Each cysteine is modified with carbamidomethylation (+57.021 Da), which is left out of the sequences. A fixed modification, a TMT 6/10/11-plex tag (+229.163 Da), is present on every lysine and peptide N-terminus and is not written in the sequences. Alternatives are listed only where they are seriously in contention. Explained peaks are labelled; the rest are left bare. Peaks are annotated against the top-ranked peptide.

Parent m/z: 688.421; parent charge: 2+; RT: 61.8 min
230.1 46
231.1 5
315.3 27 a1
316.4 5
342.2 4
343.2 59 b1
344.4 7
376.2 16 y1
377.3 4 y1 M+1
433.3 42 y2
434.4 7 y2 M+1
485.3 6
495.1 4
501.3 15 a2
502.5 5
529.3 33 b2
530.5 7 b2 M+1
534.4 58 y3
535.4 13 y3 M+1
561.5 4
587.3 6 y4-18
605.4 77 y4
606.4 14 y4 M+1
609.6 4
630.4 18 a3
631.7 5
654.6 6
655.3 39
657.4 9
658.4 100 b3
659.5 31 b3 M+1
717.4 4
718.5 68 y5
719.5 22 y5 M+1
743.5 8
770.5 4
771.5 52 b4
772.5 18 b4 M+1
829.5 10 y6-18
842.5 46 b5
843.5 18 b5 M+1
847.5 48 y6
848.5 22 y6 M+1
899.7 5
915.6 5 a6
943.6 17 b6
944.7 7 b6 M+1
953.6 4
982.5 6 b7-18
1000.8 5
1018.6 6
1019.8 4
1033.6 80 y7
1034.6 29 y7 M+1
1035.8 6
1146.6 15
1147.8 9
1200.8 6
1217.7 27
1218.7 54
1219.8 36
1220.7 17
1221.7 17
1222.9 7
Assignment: LWELATGK
Chance of being right: 0.99
Other candidates: none close
Modified residues: only the fixed ones
Formula: C59[13C]8H108N12[15N]2O16
Theoretical neutral mass: 1374.8277 Da
Bonds covered: 7 of 7
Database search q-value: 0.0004
Protein: Guanine nucleotide-binding protein subunit beta-like protein (PECAL_4P25320, A0A8J2X520)

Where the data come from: This one is from Pelagomonas calceolata. The study examines how the marine pelagophyte Pelagomonas calceolata acclimates to combined iron and light limitation. Cultures grown at high or low light and iron replete, deplete, or iron-resupplied were sampled at day and night for TMT-labelled proteomics, pooled into five TMT 10-plex sets with internal reference channels and fractionated by high-pH chromatography. Recorded for this sample: strain: CCMP1756; material: cells; medium: Aquil synthetic seawater; mixed conditions: iron replete, deplete and resupply at high and low light, day and night, plus pooled reference; fraction: 9. Protein cleavage by trypsin. These are CID spectra acquired on LTQ Orbitrap Velos. Low-resolution MS/MS; allow 0.5 m/z on fragment masses.